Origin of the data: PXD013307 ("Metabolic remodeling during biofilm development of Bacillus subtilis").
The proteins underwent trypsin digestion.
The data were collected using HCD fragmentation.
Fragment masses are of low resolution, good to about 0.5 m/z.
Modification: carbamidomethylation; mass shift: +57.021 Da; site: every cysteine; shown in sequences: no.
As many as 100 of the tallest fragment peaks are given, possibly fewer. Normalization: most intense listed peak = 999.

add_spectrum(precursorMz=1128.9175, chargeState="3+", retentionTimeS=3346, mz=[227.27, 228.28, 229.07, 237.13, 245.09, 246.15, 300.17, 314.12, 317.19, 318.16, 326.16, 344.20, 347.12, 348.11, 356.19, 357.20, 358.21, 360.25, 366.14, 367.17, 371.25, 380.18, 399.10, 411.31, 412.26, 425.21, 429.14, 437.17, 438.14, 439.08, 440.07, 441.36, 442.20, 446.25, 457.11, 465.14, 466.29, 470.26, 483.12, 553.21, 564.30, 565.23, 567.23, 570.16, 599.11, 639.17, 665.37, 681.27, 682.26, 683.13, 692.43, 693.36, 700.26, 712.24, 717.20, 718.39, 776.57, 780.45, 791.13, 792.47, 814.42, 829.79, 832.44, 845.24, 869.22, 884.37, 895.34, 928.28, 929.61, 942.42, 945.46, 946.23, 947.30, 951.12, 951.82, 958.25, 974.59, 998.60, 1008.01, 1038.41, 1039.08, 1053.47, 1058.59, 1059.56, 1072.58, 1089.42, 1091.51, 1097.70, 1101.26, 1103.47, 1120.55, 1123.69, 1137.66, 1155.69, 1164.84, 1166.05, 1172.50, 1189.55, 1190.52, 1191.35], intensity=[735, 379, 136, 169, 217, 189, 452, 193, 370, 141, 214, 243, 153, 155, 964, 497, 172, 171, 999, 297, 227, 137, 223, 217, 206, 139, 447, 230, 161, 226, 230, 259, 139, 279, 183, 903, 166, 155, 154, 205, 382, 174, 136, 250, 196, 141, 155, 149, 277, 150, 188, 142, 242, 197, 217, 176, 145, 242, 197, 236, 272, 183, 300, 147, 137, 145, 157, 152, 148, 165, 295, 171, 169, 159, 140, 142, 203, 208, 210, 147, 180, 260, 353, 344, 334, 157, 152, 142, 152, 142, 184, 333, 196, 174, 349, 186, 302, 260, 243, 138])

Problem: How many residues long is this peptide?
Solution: 30 residues long.

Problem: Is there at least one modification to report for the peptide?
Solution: No modifications to list.

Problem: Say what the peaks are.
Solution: y2 +VK = 246.15 | y3 +A = 317.19 | y4 +E = 446.25 | y8 = 832.44 | y9 +I = 945.46 | y10 +I = 1058.59 | y21(2+) = 1164.84 | b3 +LDH = 366.14 | b4 +V = 465.14 | b5 +V = 564.30 | b6 +Q = 692.43 | b16(2+) = 951.12 | y3-NH3 = 300.17 | b3-H2O = 348.11 | y8-H2O or b21(3+) = 814.42 | b3 iso1 = 367.17 | b4 iso1 = 466.29 | b5 iso1 = 565.23

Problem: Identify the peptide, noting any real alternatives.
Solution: LDHVVQVHEEQTQNDKLEALIIDAAEEAVK (99%)